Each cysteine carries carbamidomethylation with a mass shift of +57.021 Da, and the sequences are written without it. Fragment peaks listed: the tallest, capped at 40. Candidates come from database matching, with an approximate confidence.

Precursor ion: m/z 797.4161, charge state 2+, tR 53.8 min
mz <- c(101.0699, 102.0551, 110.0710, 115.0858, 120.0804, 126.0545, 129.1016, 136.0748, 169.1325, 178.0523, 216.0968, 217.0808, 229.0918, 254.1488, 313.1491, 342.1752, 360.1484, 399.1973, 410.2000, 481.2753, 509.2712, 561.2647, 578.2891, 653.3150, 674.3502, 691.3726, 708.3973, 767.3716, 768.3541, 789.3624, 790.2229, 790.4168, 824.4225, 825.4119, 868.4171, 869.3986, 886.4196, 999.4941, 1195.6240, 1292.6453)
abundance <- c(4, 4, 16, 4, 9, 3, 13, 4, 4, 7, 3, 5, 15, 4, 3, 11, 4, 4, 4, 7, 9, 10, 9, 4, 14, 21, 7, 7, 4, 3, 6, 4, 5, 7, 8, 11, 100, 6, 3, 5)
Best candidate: NNLGPVLPPTNVGSNT (prob. 0.90)
Mods: none | Molecular formula: C68H112N20O24 | Calculated monoisotopic mass: 1592.8158 Da | Mass error: +1.1 ppm | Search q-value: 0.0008 | Precursor neutral mass: 1592.818 Da | Stretches of unproven order: P5-V6, P9-T16
Ion assignments: 102.06: y1-H2O; 216.10: y2-H2O; 217.08: y2-NH3; 229.09: b2; 254.15: int GPV; 313.15: int PTN; 342.18: b3; 360.15: y4-H2O; 399.20: b4; 410.20: int PPTN; 509.27: int PPTNV; 578.29: b6-NH3; 691.37: b7-NH3; 708.40: b7; 789.36: y8; 868.42: y9-H2O; 869.40: y9-NH3; 886.42: y9; 999.49: y10; 1195.62: y12

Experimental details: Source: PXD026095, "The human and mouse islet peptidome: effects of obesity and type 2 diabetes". The study covers Homo sapiens and Mus musculus. Digestion enzyme: none used. What were the spectra measured on? Q Exactive.